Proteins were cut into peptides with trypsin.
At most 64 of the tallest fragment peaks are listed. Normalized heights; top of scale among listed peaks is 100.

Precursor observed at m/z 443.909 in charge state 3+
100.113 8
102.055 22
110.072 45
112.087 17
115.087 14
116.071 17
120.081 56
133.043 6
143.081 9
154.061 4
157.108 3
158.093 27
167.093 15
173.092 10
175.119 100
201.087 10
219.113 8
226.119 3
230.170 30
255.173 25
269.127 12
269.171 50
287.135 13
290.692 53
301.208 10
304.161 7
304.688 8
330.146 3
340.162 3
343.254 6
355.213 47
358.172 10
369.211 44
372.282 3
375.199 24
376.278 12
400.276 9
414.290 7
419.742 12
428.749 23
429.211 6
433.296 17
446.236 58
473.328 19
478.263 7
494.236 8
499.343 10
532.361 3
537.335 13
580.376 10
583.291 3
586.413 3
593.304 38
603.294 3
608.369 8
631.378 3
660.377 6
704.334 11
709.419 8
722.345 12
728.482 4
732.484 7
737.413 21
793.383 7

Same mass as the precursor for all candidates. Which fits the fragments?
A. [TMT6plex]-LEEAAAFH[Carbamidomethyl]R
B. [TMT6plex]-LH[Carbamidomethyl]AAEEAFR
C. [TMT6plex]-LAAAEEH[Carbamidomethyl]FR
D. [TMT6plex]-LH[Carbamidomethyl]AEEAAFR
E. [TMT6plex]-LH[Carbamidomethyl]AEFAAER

Choice E, [TMT6plex]-LH[Carbamidomethyl]AEFAAER. Looking at matched b and y ions, we get 3 for A, 9 for B, 4 for C, 12 for D and 16 for E.

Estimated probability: 90%
Peak identities: 102.055 = imm E, 110.072 = imm H, 112.087 = imm R-NH3, 115.087 = int AA-CO, 120.081 = imm F, 143.081 = int AA, 157.108 = y1-H2O, 158.093 = y1-NH3, 173.092 = int AE-CO, 175.119 = y1, 201.087 = int AE, 219.113 = int FA, 230.170 = intact tag, 269.171 = b2++, 287.135 = y2-NH3, 304.161 = y2, 304.688 = b3++, 343.254 = b1, 358.172 = y3-NH3, 369.211 = b4++, 375.199 = y3, 429.211 = y4-NH3, 446.236 = y4, 478.263 = b6++, 494.236 = y8++, 537.335 = b2, 580.376 = a3, 593.304 = y5, 608.369 = b3, 704.334 = y6-H2O, 709.419 = a4, 722.345 = y6, 737.413 = b4, 793.383 = y7